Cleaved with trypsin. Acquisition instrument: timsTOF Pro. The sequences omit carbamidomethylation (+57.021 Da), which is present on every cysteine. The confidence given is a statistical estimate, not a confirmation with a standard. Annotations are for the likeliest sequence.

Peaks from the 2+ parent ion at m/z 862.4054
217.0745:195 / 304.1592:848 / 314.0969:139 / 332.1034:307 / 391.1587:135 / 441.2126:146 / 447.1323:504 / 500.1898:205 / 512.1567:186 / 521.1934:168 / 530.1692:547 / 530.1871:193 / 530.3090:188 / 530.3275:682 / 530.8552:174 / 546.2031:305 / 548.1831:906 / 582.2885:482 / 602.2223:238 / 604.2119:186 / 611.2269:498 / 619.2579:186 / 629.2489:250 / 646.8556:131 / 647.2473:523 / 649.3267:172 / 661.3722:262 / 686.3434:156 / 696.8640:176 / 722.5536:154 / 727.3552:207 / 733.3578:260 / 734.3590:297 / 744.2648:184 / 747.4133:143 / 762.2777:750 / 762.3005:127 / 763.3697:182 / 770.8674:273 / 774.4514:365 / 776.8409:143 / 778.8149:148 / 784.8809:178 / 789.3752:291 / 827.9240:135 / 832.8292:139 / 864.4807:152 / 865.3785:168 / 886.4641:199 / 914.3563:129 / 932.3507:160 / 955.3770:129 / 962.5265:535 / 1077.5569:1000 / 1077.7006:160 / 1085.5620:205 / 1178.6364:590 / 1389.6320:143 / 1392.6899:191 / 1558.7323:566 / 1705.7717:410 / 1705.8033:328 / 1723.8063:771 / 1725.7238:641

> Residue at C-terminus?
Residue: glutamate (E).

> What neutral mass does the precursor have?
Neutral mass: 1722.796 Da; formula: (m/z − 1.00728) × 2.

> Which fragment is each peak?
304.1592 -> y2 +RE | 530.3275 -> y4 +LL | 661.3722 -> y5 +M | 774.4514 -> y6 +L | 962.5265 -> y8 +TS | 1077.5569 -> y9 +D | 1392.6899 -> y12 +DTV | 696.8640 -> y12++ | 332.1034 -> b3 +TDD | 447.1323 -> b4 +D | 548.1831 -> b5 +T | 647.2473 -> b6 +V | 762.2777 -> b7 +D | 314.0969 -> b3-H2O | 530.1692 -> b5-H2O | 629.2489 -> b6-H2O | 744.2648 -> b7-H2O | 932.3507 -> b9-H2O | 1558.7323 -> b14-H2O | 619.2579 -> a6 | 1723.8063 -> parent

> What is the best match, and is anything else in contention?
TDDDTVDTSLMLLRE
Certainty: confident, 99%
Other contenders: none